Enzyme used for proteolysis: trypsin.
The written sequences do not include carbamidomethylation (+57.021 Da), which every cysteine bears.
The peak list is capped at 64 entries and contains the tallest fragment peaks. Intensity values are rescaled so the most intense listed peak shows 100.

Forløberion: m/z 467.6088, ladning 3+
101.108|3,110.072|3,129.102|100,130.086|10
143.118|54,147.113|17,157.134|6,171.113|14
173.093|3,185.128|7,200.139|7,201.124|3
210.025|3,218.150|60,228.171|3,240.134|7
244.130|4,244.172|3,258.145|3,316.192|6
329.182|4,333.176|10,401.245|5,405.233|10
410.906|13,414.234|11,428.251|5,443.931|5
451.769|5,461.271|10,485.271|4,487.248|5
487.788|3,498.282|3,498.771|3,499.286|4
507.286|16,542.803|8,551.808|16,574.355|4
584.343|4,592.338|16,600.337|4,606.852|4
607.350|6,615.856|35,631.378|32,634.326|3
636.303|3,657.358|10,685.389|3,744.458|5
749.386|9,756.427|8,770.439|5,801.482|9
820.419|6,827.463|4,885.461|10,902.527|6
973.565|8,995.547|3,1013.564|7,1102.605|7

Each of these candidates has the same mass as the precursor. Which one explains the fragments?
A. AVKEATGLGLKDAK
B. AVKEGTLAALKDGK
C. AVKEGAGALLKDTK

Option A. Ion matches (b and y): 26 for A, 11 for B and 8 for C.

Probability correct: 99%
Peak annotations: 147.113 y_1 | 218.150 y_2 | 333.176 y_3 | 461.271 y_4 | 574.355 y_5 | 631.378 y_6 | 316.192 y_6 2+ | 744.458 y_7 | 801.482 y_8 | 401.245 y_8 2+ | 902.527 y_9 | 451.769 y_9 2+ | 973.565 y_10 | 1102.605 y_11 | 551.808 y_11 2+ | 615.856 y_12 2+ | 410.906 y_12 3+ | 443.931 y_13 3+ | 171.113 b_2 | 428.251 b_4 | 499.286 b_5 | 600.337 b_6 | 657.358 b_7 | 329.182 b_7 2+ | 770.439 b_8 | 827.463 b_9 | 414.234 b_9 2+ | 592.338 b_12 2+ | 129.102 y_1-H2O | 130.086 y_1-NH3 | 200.139 y_2-H2O | 201.124 y_2-NH3 | 542.803 y_11-H2O 2+ | 606.852 y_12-H2O 2+ | 405.233 b_9-H2O 2+ | 143.118 a_2 | 173.093 internal AT | 228.171 internal VK | 240.134 internal KE-H2O | 244.130 internal KD | 258.145 internal KE | 101.108 imm K | 607.350 y_12-H2O 2+ isotope